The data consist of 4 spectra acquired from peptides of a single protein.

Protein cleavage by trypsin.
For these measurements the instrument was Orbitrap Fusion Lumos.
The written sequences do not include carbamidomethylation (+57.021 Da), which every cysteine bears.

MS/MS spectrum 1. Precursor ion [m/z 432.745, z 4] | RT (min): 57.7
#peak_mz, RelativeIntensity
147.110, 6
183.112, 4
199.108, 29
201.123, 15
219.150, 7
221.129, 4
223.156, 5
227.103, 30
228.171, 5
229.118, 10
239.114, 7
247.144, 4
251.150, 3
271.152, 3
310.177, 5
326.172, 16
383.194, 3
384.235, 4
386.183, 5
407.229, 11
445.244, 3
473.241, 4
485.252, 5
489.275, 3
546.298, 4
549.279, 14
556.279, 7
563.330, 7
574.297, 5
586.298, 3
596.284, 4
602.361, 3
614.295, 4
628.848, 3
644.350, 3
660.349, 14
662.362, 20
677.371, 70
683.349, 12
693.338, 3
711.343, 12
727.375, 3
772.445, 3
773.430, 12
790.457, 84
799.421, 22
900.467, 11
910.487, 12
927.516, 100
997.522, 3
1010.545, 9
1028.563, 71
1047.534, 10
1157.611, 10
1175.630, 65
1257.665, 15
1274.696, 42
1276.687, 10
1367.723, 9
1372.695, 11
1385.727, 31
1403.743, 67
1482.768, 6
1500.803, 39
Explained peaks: y1 147.11, y2 310.18, y3 407.23, y4 563.33, y5 677.37, y6 790.46, y7 927.52, y8 1028.56, y9 1175.63, y10 1274.70, y11 1403.74, y12 1500.80, b2 228.17, y4-NH3 546.30, y5-NH3 660.35, y6-NH3 773.43, y7-NH3 910.49, y8-H2O 1010.55, y9-H2O 1157.61, y10-NH3 1257.67, y10-H2O++ 628.85, y11-H2O 1385.73, internal-PE-CO 199.11, internal-EV-CO 201.12, internal-VF-CO 219.15, internal-HI-CO 223.16, internal-PE 227.10, internal-EV 229.12, internal-TH 239.11, internal-VF 247.14, internal-HI 251.15, internal-NR 271.15, internal-PEV 326.17, internal-INR 384.24, internal-FTH 386.18, internal-PEVF 473.24, internal-VFTH 485.25, internal-PEVFTH 711.34
Top hit: VKPEVFTHINRPYK
ID confidence: very strong

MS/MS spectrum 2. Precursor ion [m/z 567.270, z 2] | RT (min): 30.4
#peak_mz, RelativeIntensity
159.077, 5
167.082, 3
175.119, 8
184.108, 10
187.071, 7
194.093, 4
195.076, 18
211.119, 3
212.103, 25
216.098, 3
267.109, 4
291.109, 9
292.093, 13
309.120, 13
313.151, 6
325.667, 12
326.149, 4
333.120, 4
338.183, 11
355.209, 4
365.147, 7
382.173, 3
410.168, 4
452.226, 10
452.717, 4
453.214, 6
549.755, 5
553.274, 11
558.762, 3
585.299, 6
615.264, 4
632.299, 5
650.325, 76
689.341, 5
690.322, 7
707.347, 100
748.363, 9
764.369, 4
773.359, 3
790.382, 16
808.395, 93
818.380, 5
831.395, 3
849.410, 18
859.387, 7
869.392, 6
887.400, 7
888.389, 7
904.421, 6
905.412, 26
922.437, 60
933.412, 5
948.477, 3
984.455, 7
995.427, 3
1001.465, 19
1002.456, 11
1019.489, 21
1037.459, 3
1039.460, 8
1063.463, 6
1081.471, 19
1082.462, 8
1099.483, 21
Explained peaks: y1 175.12, y2 338.18, y3 452.23, y4 553.27, y5 650.33, y5++ 325.67, y6 707.35, y7 808.40, y8 922.44, y9 1019.49, b2 212.10, b3 326.15, y6-H2O 689.34, y6-NH3 690.32, y7-H2O 790.38, y8-H2O 904.42, y8-NH3 905.41, y8-H2O++ 452.72, y8-NH3++ 453.21, y9-NH3 1002.46, b2-H2O 194.09, b2-NH3 195.08, b3-NH3 309.12, b4-NH3 410.17, a2 184.11, precursor-NH3++ 558.76, internal-TG 159.08, internal-NT 216.10, internal-PNT 313.15
Top hit: NPNTGPTNYR
ID confidence: very strong

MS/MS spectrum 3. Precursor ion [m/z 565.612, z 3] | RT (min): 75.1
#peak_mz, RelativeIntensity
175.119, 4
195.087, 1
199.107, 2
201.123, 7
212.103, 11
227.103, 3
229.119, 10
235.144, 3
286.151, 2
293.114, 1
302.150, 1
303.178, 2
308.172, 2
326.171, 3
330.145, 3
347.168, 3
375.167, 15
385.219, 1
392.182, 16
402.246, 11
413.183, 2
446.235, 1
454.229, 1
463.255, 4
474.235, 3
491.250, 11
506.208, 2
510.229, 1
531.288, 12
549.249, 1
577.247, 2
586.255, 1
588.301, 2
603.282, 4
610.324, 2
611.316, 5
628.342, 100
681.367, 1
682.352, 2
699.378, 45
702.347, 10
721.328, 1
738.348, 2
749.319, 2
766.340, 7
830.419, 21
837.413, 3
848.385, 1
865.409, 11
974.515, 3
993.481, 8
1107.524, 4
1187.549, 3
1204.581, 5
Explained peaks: y1 175.12, y2 303.18, y3 402.25, y4 531.29, y5 628.34, y6 699.38, y7 830.42, y8 993.48, y9 1107.52, y10 1204.58, b2 229.12, b3 392.18, b4 491.25, b5 588.30, b6 702.35, b7 865.41, y2-NH3 286.15, y3-NH3 385.22, y5-NH3 611.32, y6-H2O 681.37, y6-NH3 682.35, y10-NH3 1187.55, b7-NH3 848.39, a2 201.12, a4 463.26, a7 837.41, internal-PE-CO 199.11, internal-PN 212.10, internal-PE 227.10, internal-EY 293.11, internal-PEV 326.17, internal-PNY 375.17, internal-PEVQ 454.23, internal-YVPN 474.24, internal-PNYM 506.21, internal-PNYMA 577.25
Top hit: VEYVPNYMAPEVQR
ID confidence: very strong

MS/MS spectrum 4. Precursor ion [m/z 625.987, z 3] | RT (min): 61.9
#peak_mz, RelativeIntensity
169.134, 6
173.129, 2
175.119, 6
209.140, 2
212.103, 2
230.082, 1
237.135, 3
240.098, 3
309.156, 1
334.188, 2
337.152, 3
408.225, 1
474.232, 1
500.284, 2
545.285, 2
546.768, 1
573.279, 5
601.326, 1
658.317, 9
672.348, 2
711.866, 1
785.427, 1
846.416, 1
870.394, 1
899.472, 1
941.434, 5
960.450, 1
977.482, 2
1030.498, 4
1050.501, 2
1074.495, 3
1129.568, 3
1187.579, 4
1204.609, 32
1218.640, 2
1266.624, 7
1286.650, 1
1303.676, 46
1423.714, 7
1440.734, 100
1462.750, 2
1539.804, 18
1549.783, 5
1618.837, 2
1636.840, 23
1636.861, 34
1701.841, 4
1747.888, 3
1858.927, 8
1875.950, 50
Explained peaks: y1 175.12, y4 474.23, y6 658.32, y8 977.48, y10 1204.61, y11 1303.68, y12 1440.73, y13 1539.80, y14 1636.86, b2 240.10, b3 337.15, b5 573.28, b6 672.35, b7 785.43, b8 899.47, b10 1218.64, b15 1701.84, y8-NH3 960.45, y9-NH3 1074.50, y10-NH3 1187.58, y11-NH3 1286.65, y12-NH3 1423.71, y12-H2O++ 711.87, y14-H2O 1618.84, y15-NH3 1747.89, a2 212.10, a3 309.16, a5 545.29, precursor 1875.95, internal-VH-CO 209.14, internal-VH 237.14, internal-PVH 334.19
Top hit: (pyro)-QQPVHVLNYRPSPSDR
ID confidence: very strong

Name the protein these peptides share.
Uncharacterized protein (g.15095, A0A1B6FW22, Cuerna arida).

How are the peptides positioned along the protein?
VEYVPNYMAPEVQR (88-101), QQPVHVLNYRPSPSDR (111-126), NPNTGPTNYR (193-202), VKPEVFTHINRPYK (320-333).

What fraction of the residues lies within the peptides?
54 of 339 residues; coverage 16%.